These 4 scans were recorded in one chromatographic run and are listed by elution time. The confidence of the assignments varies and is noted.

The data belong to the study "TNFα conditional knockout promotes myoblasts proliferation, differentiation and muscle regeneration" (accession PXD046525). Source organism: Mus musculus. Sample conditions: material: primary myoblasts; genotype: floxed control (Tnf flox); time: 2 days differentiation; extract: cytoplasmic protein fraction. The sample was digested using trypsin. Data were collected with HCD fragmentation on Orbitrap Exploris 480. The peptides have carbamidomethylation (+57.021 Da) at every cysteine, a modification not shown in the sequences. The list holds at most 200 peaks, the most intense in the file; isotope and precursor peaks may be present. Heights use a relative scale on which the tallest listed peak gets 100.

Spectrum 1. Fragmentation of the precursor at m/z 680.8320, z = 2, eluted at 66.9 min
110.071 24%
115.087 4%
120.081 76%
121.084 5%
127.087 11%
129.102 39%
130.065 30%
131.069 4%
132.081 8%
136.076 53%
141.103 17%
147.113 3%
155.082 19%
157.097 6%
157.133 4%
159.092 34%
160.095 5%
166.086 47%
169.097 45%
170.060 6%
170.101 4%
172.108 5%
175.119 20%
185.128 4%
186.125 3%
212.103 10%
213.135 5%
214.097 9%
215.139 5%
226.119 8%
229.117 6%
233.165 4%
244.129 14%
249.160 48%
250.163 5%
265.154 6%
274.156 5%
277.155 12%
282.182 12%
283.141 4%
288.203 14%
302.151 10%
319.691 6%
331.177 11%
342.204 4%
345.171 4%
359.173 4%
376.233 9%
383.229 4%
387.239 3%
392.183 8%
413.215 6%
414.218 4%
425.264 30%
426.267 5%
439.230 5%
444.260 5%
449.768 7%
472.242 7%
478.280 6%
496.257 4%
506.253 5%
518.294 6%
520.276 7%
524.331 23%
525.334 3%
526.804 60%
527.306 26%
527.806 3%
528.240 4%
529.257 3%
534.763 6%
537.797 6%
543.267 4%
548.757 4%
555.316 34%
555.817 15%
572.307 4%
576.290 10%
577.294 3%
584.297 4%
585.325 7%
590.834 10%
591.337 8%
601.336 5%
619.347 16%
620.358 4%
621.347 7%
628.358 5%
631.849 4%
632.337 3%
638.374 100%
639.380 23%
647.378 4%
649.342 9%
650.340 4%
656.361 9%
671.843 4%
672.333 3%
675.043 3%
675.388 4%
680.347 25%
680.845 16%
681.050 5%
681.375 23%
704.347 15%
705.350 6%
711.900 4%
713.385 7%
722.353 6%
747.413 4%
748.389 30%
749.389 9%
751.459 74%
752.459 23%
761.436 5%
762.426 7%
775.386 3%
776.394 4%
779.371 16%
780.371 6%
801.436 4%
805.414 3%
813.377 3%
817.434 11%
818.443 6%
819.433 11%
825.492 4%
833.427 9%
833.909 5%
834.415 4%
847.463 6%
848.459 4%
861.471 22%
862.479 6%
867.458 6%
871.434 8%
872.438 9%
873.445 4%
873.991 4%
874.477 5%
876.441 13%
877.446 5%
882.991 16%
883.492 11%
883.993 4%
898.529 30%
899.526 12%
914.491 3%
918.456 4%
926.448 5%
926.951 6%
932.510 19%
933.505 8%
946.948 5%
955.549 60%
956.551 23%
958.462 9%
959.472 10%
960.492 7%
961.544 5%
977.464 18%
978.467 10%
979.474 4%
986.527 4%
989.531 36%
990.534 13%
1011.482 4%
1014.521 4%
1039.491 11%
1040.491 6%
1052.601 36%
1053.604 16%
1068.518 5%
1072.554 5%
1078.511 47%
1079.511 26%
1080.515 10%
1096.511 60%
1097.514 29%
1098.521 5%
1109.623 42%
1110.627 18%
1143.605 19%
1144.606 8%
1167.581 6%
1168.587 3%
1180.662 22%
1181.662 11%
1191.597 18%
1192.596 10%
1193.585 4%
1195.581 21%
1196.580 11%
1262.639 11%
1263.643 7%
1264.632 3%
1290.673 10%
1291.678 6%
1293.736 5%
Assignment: KFYGPEGPYGVF [99%]
PTMs: none
Formula: C68H89N13O17
Mass error: -0.4 ppm
Precursor neutral mass: 1359.649 Da
Fragment annotation: y1 = 166.09, y2 = 265.15, b3 = 439.23, b4 = 496.26, b6 = 722.35, b7 = 779.37, b9 = 1039.49, b10 = 1096.51, b10++ = 548.76, b11 = 1195.58, b6-H2O = 704.35, b10-H2O = 1078.51, a10 = 1068.52, a11 = 1167.58, immonium F = 120.08, immonium Y = 136.08, immonium F isotope = 121.08, b6-H2O isotope = 705.35, b7 isotope = 780.37, b9 isotope = 1040.49, b10-H2O isotope = 1079.51, b10-H2O 2nd isotope = 1080.52, b10 isotope = 1097.51, b10 2nd isotope = 1098.52, a11 isotope = 1168.59, b11 isotope = 1196.58

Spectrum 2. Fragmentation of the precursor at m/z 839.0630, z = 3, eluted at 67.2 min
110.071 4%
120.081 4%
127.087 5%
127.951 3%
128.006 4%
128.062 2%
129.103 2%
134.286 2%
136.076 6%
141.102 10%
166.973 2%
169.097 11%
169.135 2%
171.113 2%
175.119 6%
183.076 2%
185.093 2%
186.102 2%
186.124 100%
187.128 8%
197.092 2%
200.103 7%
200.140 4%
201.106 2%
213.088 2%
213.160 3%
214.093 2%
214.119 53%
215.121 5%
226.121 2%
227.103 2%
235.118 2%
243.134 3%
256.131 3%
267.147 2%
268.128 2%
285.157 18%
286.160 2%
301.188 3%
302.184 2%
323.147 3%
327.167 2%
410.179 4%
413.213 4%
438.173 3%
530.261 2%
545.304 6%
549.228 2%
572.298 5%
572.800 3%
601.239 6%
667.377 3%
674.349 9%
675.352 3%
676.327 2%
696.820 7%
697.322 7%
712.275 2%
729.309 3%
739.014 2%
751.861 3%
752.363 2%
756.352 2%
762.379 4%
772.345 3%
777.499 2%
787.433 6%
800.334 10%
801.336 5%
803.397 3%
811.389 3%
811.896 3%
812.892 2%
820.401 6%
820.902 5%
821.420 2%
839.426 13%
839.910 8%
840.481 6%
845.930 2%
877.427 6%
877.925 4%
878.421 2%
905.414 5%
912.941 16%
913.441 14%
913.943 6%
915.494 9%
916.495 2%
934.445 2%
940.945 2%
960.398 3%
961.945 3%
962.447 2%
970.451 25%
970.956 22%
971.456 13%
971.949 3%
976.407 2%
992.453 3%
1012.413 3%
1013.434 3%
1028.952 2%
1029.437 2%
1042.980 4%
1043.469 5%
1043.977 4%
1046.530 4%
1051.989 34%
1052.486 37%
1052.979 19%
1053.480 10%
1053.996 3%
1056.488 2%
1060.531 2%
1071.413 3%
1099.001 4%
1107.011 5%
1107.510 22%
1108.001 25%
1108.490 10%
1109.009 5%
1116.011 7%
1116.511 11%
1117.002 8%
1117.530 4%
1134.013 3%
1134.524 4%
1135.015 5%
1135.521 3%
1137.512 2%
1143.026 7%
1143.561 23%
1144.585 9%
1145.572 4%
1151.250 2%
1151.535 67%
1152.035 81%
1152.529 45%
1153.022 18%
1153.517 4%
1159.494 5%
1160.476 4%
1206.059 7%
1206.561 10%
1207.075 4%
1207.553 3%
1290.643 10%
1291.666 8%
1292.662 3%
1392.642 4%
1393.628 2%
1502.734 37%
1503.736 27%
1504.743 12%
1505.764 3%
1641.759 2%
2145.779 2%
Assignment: NVAQYN[Deamidated]ANHPDFPMQIEQLER [99%]
PTMs: deamidation on N6
Formula: C109H163N31O36S
Mass error: +2.9 ppm
Precursor neutral mass: 2514.167 Da
Fragment annotation: y1 = 175.12, y4 = 545.30, y5 = 674.35, y6 = 787.43, y7 = 915.49, y8 = 1046.53, y9++ = 572.30, y10 = 1290.64, y12 = 1502.73, y12++ = 751.86, y13++ = 820.40, y14++ = 877.43, y15++ = 912.94, y16++ = 970.45, y17++ = 1051.99, y18++ = 1116.01, y19++ = 1151.54, b2 = 214.12, b3 = 285.16, b4 = 413.21, b9 = 1013.43, y13-H2O++ = 811.39, y13-NH3++ = 811.90, y16-NH3++ = 961.95, y17-H2O++ = 1042.98, y17-NH3++ = 1043.47, y18-H2O++ = 1107.01, y18-NH3++ = 1107.51, y19-NH3++ = 1143.03, b2-NH3 = 197.09, b3-H2O = 267.15, b3-NH3 = 268.13, a2 = 186.12, internal VA = 171.11, internal PD-CO = 185.09, internal AQ = 200.10, internal PD = 213.09, internal HP = 235.12, internal IE = 243.13, internal ANH = 323.15, internal N[Deamidated]ANH = 438.17, immonium H = 110.07, immonium F = 120.08, immonium Y = 136.08, a2 isotope = 187.13, internal AQ isotope = 201.11, b2 isotope = 215.12, b3 isotope = 286.16, y9++ isotope = 572.80, y5 isotope = 675.35, y12++ isotope = 752.36, y13++ isotope = 820.90, y14++ isotope = 877.93, y14++ 2nd isotope = 878.42, y15++ isotope = 913.44, y15++ 2nd isotope = 913.94, y7 isotope = 916.50, y16-NH3++ isotope = 962.45, y16++ isotope = 970.96, y16++ 2nd isotope = 971.46, y16++ 3rd isotope = 971.95, y17-NH3++ isotope = 1043.98, y17++ isotope = 1052.49, y17++ 2nd isotope = 1052.98, y17++ 3rd isotope = 1053.48, y18++ isotope = 1116.51, y19++ isotope = 1152.04, y19++ 2nd isotope = 1152.53, y19++ 3rd isotope = 1153.02, y12 isotope = 1503.74, y12 2nd isotope = 1504.74

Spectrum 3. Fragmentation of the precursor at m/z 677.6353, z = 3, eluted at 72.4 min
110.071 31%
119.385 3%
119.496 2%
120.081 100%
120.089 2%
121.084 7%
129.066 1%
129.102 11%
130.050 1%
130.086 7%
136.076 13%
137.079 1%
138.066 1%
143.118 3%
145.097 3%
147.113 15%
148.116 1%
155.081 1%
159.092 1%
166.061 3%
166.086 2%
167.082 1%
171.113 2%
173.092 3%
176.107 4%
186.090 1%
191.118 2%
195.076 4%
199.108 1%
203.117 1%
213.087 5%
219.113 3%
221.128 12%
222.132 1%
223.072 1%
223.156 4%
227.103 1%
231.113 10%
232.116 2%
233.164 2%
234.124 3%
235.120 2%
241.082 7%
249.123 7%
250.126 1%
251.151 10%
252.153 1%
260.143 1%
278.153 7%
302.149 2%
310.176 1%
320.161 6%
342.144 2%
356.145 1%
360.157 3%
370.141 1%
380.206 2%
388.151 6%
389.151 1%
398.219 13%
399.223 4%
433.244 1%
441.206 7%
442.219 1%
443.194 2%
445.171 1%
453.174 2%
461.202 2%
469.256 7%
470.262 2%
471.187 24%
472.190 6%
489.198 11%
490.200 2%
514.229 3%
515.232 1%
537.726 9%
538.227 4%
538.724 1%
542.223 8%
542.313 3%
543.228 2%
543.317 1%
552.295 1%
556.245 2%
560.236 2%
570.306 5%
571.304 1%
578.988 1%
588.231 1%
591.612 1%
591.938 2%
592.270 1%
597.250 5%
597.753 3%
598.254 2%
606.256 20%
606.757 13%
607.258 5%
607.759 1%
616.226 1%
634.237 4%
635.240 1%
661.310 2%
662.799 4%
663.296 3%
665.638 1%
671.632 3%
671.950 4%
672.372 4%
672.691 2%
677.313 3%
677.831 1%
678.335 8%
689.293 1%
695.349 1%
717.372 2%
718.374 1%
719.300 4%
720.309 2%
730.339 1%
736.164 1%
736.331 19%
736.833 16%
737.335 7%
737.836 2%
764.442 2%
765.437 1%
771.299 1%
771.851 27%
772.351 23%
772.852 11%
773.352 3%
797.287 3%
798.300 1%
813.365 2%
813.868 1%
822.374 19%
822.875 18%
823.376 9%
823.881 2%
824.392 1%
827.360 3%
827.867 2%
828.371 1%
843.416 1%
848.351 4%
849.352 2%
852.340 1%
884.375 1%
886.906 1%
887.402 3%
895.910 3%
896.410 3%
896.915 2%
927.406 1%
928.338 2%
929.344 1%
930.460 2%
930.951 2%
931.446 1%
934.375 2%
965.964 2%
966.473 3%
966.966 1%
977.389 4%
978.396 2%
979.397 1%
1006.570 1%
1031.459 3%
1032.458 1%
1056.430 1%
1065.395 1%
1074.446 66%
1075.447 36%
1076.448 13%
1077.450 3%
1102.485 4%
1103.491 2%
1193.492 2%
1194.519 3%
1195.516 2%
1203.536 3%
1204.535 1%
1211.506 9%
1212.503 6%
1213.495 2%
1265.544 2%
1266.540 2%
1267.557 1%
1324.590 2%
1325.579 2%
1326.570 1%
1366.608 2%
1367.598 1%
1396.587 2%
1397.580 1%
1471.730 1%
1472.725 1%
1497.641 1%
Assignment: EE[Dehydrated]FTAFLHPEEYDYMK [55%]; or E[Dehydrated]EFTAFLHPEEYDYMK [35%]
Precursor neutral mass: 2029.884 Da
Fragment annotation (first sequence): y1 = 147.11, y2 = 278.15, y4 = 556.25, y5 = 719.30, y5++ = 360.16, y6 = 848.35, y7 = 977.39, y8 = 1074.45, y8++ = 537.73, y9 = 1211.51, y9++ = 606.26, y10 = 1324.59, y10++ = 662.80, y11++ = 736.33, y12++ = 771.85, y13++ = 822.37, y14++ = 895.91, b2 = 241.08, b3 = 388.15, b4 = 489.20, b5 = 560.24, y1-H2O = 129.10, y1-NH3 = 130.09, y2-H2O = 260.14, y8-H2O = 1056.43, y9-H2O = 1193.49, y9-H2O++ = 597.25, y13-H2O++ = 813.37, y14-H2O++ = 886.91, y14-NH3++ = 887.40, b2-H2O = 223.07, b3-H2O = 370.14, b4-H2O = 471.19, b5-H2O = 542.22, b6-H2O = 689.29, a2 = 213.09, a4 = 461.20, prec-H2O+++ = 671.63, internal TA-CO = 145.10, internal TA-H2O = 155.08, internal TA = 173.09, internal AF-CO = 191.12, internal PE-CO = 199.11, internal AF = 219.11, internal FT-CO = 221.13, internal LH-CO = 223.16, internal PE = 227.10, internal FT-H2O = 231.11, internal HP = 235.12, internal FT = 249.12, internal LH = 251.15, internal FTA-H2O = 302.15, internal FTA = 320.16, internal PEE = 356.15, internal FLH = 398.22, internal TAFL = 433.24, internal AFLH = 469.26, internal PEEYD = 634.24, immonium H = 110.07, immonium F = 120.08, immonium Y = 136.08, immonium F isotope = 121.08, immonium Y isotope = 137.08, y1 isotope = 148.12, internal FT-CO isotope = 222.13, internal FT-H2O isotope = 232.12, internal FT isotope = 250.13, internal LH isotope = 252.15, b3 isotope = 389.15, internal FLH isotope = 399.22, internal AFLH isotope = 470.26, b4-H2O isotope = 472.19, b4 isotope = 490.20, y8++ isotope = 538.23, y8++ 2nd isotope = 538.72, b5-H2O isotope = 543.23, y9-H2O++ isotope = 597.75, y9-H2O++ 2nd isotope = 598.25, y9++ isotope = 606.76, y9++ 2nd isotope = 607.26, y9++ 3rd isotope = 607.76, internal PEEYD isotope = 635.24, y10++ isotope = 663.30, y5 isotope = 720.31, y11++ isotope = 736.83, y11++ 2nd isotope = 737.34, y11++ 3rd isotope = 737.84, y12++ isotope = 772.35, y12++ 2nd isotope = 772.85, y12++ 3rd isotope = 773.35, y13-H2O++ isotope = 813.87, y13++ isotope = 822.88, y13++ 2nd isotope = 823.38, y13++ 3rd isotope = 823.88, y6 isotope = 849.35, y14++ isotope = 896.41, y14++ 2nd isotope = 896.92, y7 isotope = 978.40, y7 2nd isotope = 979.40, y8 isotope = 1075.45, y8 2nd isotope = 1076.45, y8 3rd isotope = 1077.45, y9 isotope = 1212.50

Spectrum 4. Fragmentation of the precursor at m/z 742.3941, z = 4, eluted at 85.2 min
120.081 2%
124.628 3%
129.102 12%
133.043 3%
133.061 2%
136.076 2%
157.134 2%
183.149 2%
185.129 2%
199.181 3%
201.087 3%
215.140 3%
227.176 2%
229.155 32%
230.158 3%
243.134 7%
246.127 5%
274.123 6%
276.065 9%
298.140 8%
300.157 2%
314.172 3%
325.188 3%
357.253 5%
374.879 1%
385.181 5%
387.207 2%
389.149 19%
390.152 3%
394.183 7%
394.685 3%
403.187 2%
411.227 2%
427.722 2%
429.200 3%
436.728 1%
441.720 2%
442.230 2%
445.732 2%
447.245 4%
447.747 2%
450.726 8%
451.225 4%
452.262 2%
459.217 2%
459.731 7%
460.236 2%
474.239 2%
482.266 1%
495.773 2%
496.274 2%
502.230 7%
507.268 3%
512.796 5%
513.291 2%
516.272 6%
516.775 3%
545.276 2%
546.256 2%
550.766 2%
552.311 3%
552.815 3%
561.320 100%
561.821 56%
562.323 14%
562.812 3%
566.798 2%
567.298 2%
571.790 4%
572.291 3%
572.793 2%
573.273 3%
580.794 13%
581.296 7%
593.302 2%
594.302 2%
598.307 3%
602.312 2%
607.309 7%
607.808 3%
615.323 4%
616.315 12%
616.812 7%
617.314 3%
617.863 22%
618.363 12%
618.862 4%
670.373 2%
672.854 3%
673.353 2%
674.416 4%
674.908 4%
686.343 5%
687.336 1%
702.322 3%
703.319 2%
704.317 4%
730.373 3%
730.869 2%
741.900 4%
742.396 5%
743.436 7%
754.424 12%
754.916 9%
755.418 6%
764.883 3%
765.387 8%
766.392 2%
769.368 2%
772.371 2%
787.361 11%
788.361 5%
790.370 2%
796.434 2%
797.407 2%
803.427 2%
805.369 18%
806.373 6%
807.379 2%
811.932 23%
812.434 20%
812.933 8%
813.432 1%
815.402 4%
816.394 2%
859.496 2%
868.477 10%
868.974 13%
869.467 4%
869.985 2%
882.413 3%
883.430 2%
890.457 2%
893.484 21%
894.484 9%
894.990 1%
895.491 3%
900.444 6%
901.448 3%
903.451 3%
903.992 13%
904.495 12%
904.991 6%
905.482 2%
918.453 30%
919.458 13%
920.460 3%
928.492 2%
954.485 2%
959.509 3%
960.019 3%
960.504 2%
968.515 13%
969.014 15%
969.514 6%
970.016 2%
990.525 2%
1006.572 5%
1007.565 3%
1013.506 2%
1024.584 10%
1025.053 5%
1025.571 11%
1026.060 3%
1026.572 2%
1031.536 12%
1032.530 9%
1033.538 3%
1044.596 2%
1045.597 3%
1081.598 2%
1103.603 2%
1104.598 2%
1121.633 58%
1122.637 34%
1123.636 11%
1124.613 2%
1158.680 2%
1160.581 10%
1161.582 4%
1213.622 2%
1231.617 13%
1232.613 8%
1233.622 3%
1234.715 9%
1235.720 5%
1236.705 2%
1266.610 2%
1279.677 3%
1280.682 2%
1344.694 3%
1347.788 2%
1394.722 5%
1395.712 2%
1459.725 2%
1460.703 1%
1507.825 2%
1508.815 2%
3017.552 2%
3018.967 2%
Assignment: KDGSASGTTLLEALDCILPPTRPTDKPL [99%]
PTMs: only the fixed ones
Formula: C128H216N34O44S
Mass error: +1.4 ppm
Precursor neutral mass: 2965.547 Da
Fragment annotation: y2 = 229.16, y3 = 357.25, y6 = 670.37, y9 = 1024.58, y9++ = 512.80, y10 = 1121.63, y10++ = 561.32, y11 = 1234.72, y11++ = 617.86, y12 = 1347.79, y13 = 1507.83, y13++ = 754.42, y14++ = 811.93, y15++ = 868.48, y16++ = 903.99, y17++ = 968.52, y18++ = 1025.05, y19++ = 1081.60, b5 = 459.22, b6 = 546.26, b8 = 704.32, b9 = 805.37, b9++ = 403.19, b10 = 918.45, b10++ = 459.73, b11 = 1031.54, b11++ = 516.27, b12 = 1160.58, b12++ = 580.79, b13 = 1231.62, b13++ = 616.32, b14 = 1344.69, b14++ = 672.85, b15 = 1459.73, b15++ = 730.37, y9-H2O = 1006.57, y10-H2O++ = 552.31, y14-NH3++ = 803.43, y17-H2O++ = 959.51, b9-H2O = 787.36, b9-H2O++ = 394.18, b10-H2O = 900.44, b10-H2O++ = 450.73, b11-H2O++ = 507.27, b12-H2O++ = 571.79, b13-H2O++ = 607.31, a10 = 890.46, prec++++ = 742.40, internal AL-CO = 157.13, internal AL = 185.13, internal LL-CO = 199.18, internal EA = 201.09, internal TL = 215.14, internal LL = 227.18, internal LE = 243.13, internal CI-CO = 246.13, internal CI = 274.12, internal DC = 276.07, internal ALD = 300.16, internal LEA = 314.17, internal CIL = 387.21, internal LDC = 389.15, internal EALD = 429.20, internal PTDK = 442.23, internal PPTR = 452.26, internal LDCI = 502.23, immonium C(cam) = 133.04, y2 isotope = 230.16, internal LDC isotope = 390.15, b9-H2O++ isotope = 394.69, b10-H2O++ isotope = 451.23, b10++ isotope = 460.24, b11++ isotope = 516.78, y10-H2O++ isotope = 552.82, y10++ isotope = 561.82, y10++ 2nd isotope = 562.32, b12-H2O++ isotope = 572.29, b12-H2O++ 2nd isotope = 572.79, b12++ isotope = 581.30, b13-H2O++ isotope = 607.81, b13++ isotope = 616.81, b13++ 2nd isotope = 617.31, y11++ isotope = 618.36, y11++ 2nd isotope = 618.86, b14++ isotope = 673.35, b15++ isotope = 730.87, b9-H2O isotope = 788.36, b9 isotope = 806.37, b9 2nd isotope = 807.38, y14++ isotope = 812.43, y14++ 2nd isotope = 812.93, y14++ 3rd isotope = 813.43, y15++ isotope = 868.97, b10-H2O isotope = 901.45, y16++ isotope = 904.50, y16++ 2nd isotope = 904.99, b10 isotope = 919.46, b10 2nd isotope = 920.46, y17-H2O++ isotope = 960.02, y17++ isotope = 969.01, y17++ 2nd isotope = 969.51, y17++ 3rd isotope = 970.02, y10 isotope = 1122.64, y10 2nd isotope = 1123.64, b12 isotope = 1161.58, b13 isotope = 1232.61, b13 2nd isotope = 1233.62, y11 isotope = 1235.72